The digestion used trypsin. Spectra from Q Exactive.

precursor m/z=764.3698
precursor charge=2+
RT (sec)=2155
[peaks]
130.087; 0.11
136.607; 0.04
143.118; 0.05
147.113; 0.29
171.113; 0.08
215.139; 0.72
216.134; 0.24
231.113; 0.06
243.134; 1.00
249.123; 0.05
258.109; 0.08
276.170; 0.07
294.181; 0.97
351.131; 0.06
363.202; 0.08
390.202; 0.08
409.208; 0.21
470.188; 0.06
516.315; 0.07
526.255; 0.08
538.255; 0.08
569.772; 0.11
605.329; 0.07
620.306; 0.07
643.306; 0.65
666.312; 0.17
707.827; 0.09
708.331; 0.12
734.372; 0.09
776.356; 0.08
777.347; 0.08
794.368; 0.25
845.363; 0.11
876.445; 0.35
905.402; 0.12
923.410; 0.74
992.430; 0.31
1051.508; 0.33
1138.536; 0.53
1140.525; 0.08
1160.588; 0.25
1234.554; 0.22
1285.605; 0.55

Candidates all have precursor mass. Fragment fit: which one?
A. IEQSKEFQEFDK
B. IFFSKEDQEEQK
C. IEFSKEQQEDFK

Option: C; peptide: IEFSKEQQEDFK.

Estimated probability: 99%
What each peak is: b2 at 243.134, y2 at 294.181, y7 at 923.410, a2 at 215.139, y10(2+) at 643.306, y10 at 1285.605, y9 at 1138.536, y8 at 1051.508, y1 at 147.113, y6 at 794.368, internal SK at 216.134, b10 at 1234.554, y3 at 409.208, y5 at 666.312, y11(2+) M+1 at 708.331, y7-H2O at 905.402, y9(2+) at 569.772, y1-NH3 at 130.087, b6 at 734.372, y11(2+) at 707.827, y8(2+) at 526.255, y6-NH3 at 777.347, y4 at 538.255, internal EQ at 258.109, b3 at 390.202, y6-H2O at 776.356, internal FSK at 363.202, b5 at 605.329, y2-H2O at 276.170